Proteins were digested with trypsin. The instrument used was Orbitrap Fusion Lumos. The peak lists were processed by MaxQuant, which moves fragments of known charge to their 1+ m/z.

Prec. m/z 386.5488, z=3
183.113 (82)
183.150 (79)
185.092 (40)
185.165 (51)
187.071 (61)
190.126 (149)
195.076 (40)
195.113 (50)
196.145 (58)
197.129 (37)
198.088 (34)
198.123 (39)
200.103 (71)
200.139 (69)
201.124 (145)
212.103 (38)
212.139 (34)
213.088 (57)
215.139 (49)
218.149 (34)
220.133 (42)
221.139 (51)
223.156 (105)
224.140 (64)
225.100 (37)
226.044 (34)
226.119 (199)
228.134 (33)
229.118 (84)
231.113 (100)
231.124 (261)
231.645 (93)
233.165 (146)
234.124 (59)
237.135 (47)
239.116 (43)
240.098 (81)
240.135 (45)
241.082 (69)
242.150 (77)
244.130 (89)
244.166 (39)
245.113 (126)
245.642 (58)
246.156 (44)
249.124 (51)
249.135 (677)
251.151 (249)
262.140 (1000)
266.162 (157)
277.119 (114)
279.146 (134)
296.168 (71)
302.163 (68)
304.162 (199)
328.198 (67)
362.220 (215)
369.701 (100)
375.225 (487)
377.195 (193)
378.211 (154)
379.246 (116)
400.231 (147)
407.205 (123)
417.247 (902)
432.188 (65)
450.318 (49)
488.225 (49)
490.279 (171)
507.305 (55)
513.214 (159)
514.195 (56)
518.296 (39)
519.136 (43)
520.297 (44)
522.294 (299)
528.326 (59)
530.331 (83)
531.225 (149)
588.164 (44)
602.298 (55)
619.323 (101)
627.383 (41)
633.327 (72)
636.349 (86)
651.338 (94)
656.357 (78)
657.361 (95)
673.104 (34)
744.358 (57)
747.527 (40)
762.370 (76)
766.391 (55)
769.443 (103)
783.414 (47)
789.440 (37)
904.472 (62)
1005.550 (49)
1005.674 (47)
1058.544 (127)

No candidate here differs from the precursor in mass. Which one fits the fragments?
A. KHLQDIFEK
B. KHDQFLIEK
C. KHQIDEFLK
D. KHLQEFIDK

The answer is D, KHLQEFIDK.

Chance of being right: 0.99
Annotation: b3++ = 190.126, y2-H2O = 244.130, y2-NH3 = 245.113, b4-NH3++ = 245.642, b2-NH3 = 249.135, y2 = 262.140, b2 = 266.162, b3-NH3 = 362.220, y3 = 375.225, b3 = 379.246, b4-NH3 = 490.279, b4 = 507.305, y4 = 522.294, b5-NH3 = 619.323, y5-H2O = 633.327, b5 = 636.349, y5 = 651.338, y6-NH3 = 762.370, b6-NH3 = 766.391, b6 = 783.414